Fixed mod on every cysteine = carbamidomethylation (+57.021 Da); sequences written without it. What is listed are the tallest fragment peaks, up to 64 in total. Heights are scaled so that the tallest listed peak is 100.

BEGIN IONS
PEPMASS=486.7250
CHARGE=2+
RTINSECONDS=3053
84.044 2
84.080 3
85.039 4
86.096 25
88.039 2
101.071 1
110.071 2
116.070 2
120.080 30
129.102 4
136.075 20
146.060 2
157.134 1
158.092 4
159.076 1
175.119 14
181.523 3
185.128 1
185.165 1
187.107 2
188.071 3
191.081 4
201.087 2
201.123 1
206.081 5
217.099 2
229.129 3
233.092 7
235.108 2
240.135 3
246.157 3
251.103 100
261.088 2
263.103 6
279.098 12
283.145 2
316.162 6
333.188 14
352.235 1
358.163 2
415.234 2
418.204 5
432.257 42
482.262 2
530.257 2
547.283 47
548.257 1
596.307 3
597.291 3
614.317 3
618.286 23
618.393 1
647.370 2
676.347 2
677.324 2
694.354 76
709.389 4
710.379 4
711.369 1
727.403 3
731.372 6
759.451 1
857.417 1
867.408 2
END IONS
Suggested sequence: DYFDVSAR - 99%
Chemical formula: C43H61N11O15
Calculated mass: 971.4349 Da
Mass error: +0.6 ppm
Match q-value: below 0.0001
Taxon: Toxoplasma gondii
Observed mass: 971.435 Da
Fragment annotation:
mz,ion
175.119,y1 +R
246.157,y2 +A
333.188,y3 +S
432.257,y4 +V
547.283,y5 +D
694.354,y6 +F
857.417,y7 +Y
279.098,b2 +DY
158.092,y1-NH3
229.129,y2-NH3
316.162,y3-NH3
415.234,y4-NH3
530.257,y5-NH3
676.347,y6-H2O
677.324,y6-NH3
261.088,b2-H2O
88.039,a1
251.103,a2
159.076,int. SA
187.107,int. VS
235.108,int. FD-CO
263.103,int. FD
120.080,immonium F
136.075,immonium Y
Probable co-eluting peptide: QKLEDILAENER (3+), giving y3 418.204, b5 614.317, y5 618.286, b6 727.403, y6 731.372

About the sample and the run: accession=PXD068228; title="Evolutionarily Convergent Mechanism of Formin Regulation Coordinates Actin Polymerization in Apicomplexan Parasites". organism=Toxoplasma gondii ME49. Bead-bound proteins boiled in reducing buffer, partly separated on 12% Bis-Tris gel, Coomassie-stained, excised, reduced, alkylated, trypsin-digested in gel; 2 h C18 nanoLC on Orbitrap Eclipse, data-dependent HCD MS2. Conditions of this sample: strain: ME49; extract: in-gel tryptic digest. Proteins were cut into peptides with trypsin. The data come from Orbitrap Eclipse.